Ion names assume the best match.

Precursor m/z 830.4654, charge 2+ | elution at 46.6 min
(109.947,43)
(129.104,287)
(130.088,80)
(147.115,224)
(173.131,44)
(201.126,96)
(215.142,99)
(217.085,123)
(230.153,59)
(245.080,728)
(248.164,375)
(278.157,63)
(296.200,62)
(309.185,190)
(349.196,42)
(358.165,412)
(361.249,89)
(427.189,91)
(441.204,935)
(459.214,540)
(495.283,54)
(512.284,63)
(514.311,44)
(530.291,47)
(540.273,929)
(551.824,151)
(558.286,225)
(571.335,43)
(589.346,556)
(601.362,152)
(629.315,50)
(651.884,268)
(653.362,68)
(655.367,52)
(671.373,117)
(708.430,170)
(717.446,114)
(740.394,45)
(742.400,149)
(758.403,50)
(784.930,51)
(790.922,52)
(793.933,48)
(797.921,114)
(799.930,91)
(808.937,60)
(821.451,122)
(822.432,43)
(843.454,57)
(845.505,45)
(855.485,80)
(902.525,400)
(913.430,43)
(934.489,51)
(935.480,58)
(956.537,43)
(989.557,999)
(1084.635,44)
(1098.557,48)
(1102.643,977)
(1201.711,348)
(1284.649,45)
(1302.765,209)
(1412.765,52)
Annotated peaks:
y1	147.115
y2	248.164
y3	361.249
y5	589.346
y6	717.446
y7	845.505
y8	902.525
y9	989.557
y9²⁺	495.283
y10	1102.643
y10²⁺	551.824
y11	1201.711
y11²⁺	601.362
y12	1302.765
y12²⁺	651.884
y13²⁺	708.430
b2	245.080
b3	358.165
b4	459.214
b5	558.286
b6	671.373
b7	758.403
b13	1412.765
y1-H2O	129.104
y1-NH3	130.088
y2-H2O	230.153
y5-H2O	571.335
y10-H2O	1084.635
b4-H2O	441.204
b5-H2O	540.273
b6-H2O	653.362
b7-H2O	740.394
a2	217.085
a5	530.291
precursor-H2O²⁺	821.451
internal TV-CO	173.131
internal TV	201.126
internal LT	215.142
Peptide call: DELTVISGQKPMITK
Probability: 99%
Elemental formula: C72H126N18O24S
Bonds covered: 12 of 14
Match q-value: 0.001
Source protein: Large ribosomal subunit protein uL5 (rplE, A0AAW9KBD3)
Protein positions: 55-69

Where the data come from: Recorded for this sample: material: bacterial cells; medium: meat simulation medium; time: exponential growth phase. The protease here was trypsin. Mass spectrometer: Q Exactive HF-X. Fragmentation method: HCD.